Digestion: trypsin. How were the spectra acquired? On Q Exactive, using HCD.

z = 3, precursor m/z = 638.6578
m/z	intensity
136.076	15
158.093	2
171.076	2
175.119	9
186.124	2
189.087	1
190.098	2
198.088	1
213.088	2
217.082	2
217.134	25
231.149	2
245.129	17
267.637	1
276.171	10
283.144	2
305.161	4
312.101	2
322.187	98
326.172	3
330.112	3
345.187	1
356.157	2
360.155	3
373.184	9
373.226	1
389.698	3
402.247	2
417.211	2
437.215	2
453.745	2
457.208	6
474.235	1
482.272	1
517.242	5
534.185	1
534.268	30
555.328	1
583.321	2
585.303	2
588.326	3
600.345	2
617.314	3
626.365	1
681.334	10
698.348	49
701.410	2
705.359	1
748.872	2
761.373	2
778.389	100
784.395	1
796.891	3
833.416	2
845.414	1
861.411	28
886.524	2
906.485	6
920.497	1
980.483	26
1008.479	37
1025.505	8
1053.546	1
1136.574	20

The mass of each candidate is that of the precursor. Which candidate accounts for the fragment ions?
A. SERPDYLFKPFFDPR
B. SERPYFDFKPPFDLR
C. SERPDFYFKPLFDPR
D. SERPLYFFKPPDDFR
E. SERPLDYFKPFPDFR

(E)
Tally of matched b and y ions: 15 for A, 3 for B, 5 for C, 7 for D and 20 for E.

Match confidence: 99%
Fragment annotation:
778.39  y6
322.19  y2
698.35  b6
1008.48  b8
534.27  y4
861.41  b7
980.48  a8
217.13  internal PF-28
1136.57  b9
245.13  internal PF
136.08  imm. Y
681.33  y5
276.17  internal FK
373.18  b3
175.12  y1
906.49  y7
457.21  internal PFPD
517.24  y4-17
305.16  y2-17
360.16  internal FPD
389.70  y6^2
796.89  b13^2
326.17  internal PLD
617.31  b10^2
833.42  a7
213.09  internal PD
583.32  b5
158.09  y1-17
453.75  y7^2
217.08  b2
356.16  b3-17
437.22  y3
189.09  a2
373.23  internal FKP
555.33  a5
482.27  internal RPLD
1053.55  y8
345.19  a3
267.64  y4^2
Another precursor seems to contribute: QSMASFDEMGKLWVQR, charge 3, m/z 638.31; its peaks: y3 402.25, y4 588.33, y5 701.41, y7 886.52